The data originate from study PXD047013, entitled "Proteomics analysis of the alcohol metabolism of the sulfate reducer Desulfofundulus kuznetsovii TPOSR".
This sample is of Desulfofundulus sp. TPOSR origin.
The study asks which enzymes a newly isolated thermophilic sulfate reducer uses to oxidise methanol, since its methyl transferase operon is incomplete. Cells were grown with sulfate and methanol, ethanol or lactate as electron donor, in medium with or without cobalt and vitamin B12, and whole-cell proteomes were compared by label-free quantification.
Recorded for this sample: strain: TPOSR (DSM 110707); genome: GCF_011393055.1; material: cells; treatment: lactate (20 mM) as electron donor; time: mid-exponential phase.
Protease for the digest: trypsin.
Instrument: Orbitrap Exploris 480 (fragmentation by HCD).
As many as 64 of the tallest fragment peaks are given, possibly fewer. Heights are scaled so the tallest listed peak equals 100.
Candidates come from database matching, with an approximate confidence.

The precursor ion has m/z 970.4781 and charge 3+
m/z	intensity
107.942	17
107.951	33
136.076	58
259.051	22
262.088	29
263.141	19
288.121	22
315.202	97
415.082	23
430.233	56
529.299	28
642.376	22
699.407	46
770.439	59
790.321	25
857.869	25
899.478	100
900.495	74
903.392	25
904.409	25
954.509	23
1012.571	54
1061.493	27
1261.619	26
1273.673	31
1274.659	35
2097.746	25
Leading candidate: ALPDGMGFNALTGEYVNM(+15.99)IEAGIVDPAK
Confidence: 75%
Could also be: ALPDGM(+15.99)GFNALTGEYVNMIEAGIVDPAK (10%)
Positional isomers that this scan does not fully resolve.
Annotation (best match): 315.202 [y3+]; 430.233 [y4+]; 529.299 [y5+]; 642.376 [y6+]; 699.407 [y7+]; 770.439 [y8+]; 899.478 [y9+]; 1012.571 [y10+]; 903.392 [b9+]; 262.088 [internal NM(+15.99)]; 263.141 [internal YV]; 288.121 [internal TGE]; 136.076 [immonium Y]